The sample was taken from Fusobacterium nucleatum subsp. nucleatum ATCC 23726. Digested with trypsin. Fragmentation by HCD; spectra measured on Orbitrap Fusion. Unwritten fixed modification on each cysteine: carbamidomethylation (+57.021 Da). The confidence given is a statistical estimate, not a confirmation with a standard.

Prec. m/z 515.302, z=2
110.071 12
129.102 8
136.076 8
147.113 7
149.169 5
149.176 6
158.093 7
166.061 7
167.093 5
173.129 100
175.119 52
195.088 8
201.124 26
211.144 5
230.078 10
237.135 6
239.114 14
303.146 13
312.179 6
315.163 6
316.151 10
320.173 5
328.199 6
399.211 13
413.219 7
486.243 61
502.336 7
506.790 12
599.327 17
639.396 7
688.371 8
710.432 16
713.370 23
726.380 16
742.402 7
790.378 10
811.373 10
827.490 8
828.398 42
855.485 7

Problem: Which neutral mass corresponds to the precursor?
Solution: With 1.00728 as the proton mass, (m/z − 1.00728) × 2 = 1028.589 Da.

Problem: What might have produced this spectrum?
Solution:
  YRAHTLLR 0.99

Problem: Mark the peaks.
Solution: [(175.12, "y1"), (710.43, "y6"), (303.15, "b2-NH3"), (110.07, "imm H"), (506.79, "p-NH3++"), (827.49, "a7"), (136.08, "imm Y"), (502.34, "y4"), (639.40, "y5"), (158.09, "y1-NH3"), (742.40, "b6"), (855.49, "b7"), (315.16, "b5++"), (320.17, "b2")]
Apparently also in the isolation window: SLDNISSHR (2+), giving b2 201.12, y2 312.18, b3 316.15, y3 399.21, y4 486.24, y5 599.33, y6 713.37, y7 828.40